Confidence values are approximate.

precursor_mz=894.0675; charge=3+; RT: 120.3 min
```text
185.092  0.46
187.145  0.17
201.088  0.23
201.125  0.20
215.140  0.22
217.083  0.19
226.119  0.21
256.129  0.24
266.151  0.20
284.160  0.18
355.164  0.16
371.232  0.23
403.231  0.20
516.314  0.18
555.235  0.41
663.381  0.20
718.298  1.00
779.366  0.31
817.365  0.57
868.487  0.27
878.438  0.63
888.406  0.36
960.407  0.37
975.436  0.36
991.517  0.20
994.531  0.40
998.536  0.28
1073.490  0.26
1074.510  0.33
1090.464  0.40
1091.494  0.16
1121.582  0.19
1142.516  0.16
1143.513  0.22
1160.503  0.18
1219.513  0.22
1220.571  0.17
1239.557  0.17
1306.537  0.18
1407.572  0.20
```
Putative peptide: SSSTAHM[+15.9949]ELLSLTSEDSAVYYC[+57.0215]GR
Probability correct: 99%
PTMs: oxidation on M7 and carbamidomethylation on C22 | Molecular formula: C111H174N30O43S2 | Calculated mass: 2679.1792 Da | Precursor mass error: +0.5 ppm | Matched intensity: 49% | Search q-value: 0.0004 | Neutral mass: 2679.181 Da | Order not fixed by the main ion series: S1-L9, S11-L12, Y21-R24
Labelled peaks: 718.30 = y5, 817.37 = y6, 555.24 = y4, 1090.46 = y9, 960.41 = b9, 888.41 = y7, 975.44 = y8, 1073.49 = b10, 215.14 = int. LT, 1143.51 = b11-H2O iso1, 1219.51 = y10, 201.13 = int. LS, 1407.57 = y12, 217.08 = int. SE, 1306.54 = y11, 187.15 = int. LT-CO, 1142.52 = b11-H2O

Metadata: The peptides result from digestion with trypsin. Instrument used: Q Exactive HF. Fragmentation used: HCD.